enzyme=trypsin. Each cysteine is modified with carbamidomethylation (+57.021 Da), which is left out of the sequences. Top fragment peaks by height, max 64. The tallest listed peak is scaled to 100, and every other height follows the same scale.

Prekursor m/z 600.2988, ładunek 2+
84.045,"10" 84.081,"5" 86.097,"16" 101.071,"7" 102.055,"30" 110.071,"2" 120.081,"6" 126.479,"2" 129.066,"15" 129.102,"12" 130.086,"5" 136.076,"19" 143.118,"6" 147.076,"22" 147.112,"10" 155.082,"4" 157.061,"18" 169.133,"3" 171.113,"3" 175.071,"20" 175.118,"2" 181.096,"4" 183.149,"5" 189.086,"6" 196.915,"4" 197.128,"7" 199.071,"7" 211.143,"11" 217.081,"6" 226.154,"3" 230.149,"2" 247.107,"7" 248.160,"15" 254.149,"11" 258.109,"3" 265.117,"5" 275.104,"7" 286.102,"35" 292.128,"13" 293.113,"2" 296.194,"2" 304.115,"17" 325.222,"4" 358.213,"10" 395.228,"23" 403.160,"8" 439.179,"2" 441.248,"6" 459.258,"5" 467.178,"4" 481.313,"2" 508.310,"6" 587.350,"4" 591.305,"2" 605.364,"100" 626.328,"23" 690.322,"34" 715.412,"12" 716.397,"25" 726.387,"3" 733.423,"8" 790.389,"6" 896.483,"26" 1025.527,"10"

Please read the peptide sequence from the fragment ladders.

The uncharged mass of the precursor at m/z 600.2988 (2+) is 1198.583 Da.

y series read C-terminus first; origin at water plus a proton (19.018):
y1 147.112: +128.094 = K
y2 248.160: +101.048 = T
y3 395.228: +147.068 = F
y4 508.310: +113.082 = L/I
y5 605.364: +97.054 = P
y6 733.423: +128.059 = Q
y7 896.483: +163.060 = Y
y8 1025.527: +129.044 = E
MH+ - last y ion: 174.06 = perhaps S + S

b series read N-terminus first; origin at a proton (1.007):
b2 175.071: +174.064 = perhaps S + S
b3 304.115: +129.044 = E
b4 467.178: +163.063 = Y

Putting the steps together: (174.064 Da)EYQPLFTK. This is not a full sequence. L is written for L/I.

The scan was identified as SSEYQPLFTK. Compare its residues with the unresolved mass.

174.064 Da is SS, whose residues add up to 174.064.
The whole peptide comes to 1198.587 Da, against 1198.583 measured.

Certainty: 0.99
Fragment annotation: immonium E-H2O at 84.045; immonium K-NH3 at 84.081; immonium L/I at 86.097; immonium Q at 101.071; immonium E at 102.055; immonium F at 120.081; y1-H2O at 129.102; y1-NH3 at 130.086; immonium Y at 136.076; a2 at 147.076; y1 at 147.112; b2-H2O at 157.061; b2 at 175.071; internal-PL-CO at 183.149; internal-SE-CO at 189.086; internal-SE-H2O at 199.071; internal-PL at 211.143; internal-SE at 217.081; y2-H2O at 230.149; y2 at 248.160; internal-EY-CO at 265.117; internal-EY-H2O at 275.104; b3-H2O at 286.102; internal-YQ at 292.128; internal-EY at 293.113; b3 at 304.115; y6-H2O 2+ at 358.213; y3 at 395.228; a4 at 439.179; internal-PLFT at 459.258; b4 at 467.178; y4 at 508.310; y5-H2O at 587.350; y5 at 605.364; y6-H2O at 715.412; y6-NH3 at 716.397; y6 at 733.423; y7 at 896.483; y8 at 1025.527